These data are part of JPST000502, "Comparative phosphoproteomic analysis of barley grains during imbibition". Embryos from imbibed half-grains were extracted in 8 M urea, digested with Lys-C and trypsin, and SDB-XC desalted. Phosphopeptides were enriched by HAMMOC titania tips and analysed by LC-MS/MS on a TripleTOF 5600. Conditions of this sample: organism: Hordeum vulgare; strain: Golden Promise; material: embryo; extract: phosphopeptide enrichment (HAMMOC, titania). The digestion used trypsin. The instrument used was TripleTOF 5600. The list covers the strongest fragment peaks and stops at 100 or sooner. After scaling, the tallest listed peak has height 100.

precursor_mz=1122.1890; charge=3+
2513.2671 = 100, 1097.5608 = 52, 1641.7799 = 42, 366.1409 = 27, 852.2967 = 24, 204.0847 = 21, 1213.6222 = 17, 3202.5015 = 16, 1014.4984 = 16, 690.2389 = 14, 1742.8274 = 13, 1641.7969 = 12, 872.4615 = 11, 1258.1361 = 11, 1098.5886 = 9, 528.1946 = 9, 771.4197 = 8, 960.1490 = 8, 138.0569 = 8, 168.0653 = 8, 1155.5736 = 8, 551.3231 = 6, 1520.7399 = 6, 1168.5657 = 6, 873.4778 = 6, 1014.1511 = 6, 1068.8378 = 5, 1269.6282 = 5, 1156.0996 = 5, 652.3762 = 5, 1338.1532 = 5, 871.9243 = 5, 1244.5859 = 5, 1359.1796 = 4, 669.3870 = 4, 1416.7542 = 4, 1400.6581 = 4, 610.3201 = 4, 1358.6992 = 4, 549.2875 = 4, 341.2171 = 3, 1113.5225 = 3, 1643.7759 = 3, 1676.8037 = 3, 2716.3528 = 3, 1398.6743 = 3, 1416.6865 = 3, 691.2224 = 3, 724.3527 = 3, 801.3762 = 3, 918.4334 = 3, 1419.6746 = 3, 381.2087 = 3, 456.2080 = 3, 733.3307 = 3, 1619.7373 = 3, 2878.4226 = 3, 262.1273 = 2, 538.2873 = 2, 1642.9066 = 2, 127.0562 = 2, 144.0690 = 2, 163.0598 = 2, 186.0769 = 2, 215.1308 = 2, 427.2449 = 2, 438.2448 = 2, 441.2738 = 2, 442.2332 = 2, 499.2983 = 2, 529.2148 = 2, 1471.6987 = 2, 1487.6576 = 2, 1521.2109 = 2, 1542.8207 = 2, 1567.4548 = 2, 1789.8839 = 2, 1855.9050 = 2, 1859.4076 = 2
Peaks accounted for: {"381.2087": "y3 +SFK", "610.3201": "y5 +TQ", "724.3527": "y6 +N", "1097.5608": "y9 +PYL", "549.2875": "y9++", "1269.6282": "y11 +TA", "1641.7969": "y15", "1742.8274": "y16 +T", "871.9243": "y16++", "1855.9050": "y17 +I", "341.2171": "b4", "669.3870": "b7 +NIT", "1213.6222": "b13", "551.3231": "b6-NH3", "652.3762": "b7-NH3", "138.0569": "oxonium HexNAc fragment", "168.0653": "oxonium HexNAc-2H2O", "186.0769": "oxonium HexNAc-H2O", "204.0847": "oxonium HexNAc", "366.1409": "oxonium HexHexNAc", "528.1946": "oxonium Hex2HexNAc", "960.1490": "Y3+++", "1014.1511": "Y4+++", "1155.5736": "Y0++", "1358.6992": "Y2++", "1520.7399": "Y4++", "2513.2671": "Y1", "2716.3528": "Y2", "2878.4226": "Y3", "3202.5015": "Y5"}
Top hit: VAVAN(HexNAc2Hex4)ITPGSMTAPYLNTQSFK
Probability: 0.90
Chemical formula: C143H230N28O62S; Calculated mass: 3363.5426 Da; Mass error: +0.8 ppm; Explained intensity: 59%; Cleavages seen: 9 of 21; Order taken from the database: V1-A4, P8-M11, T12-A13, P14-L16, T18-Q19, S20-K22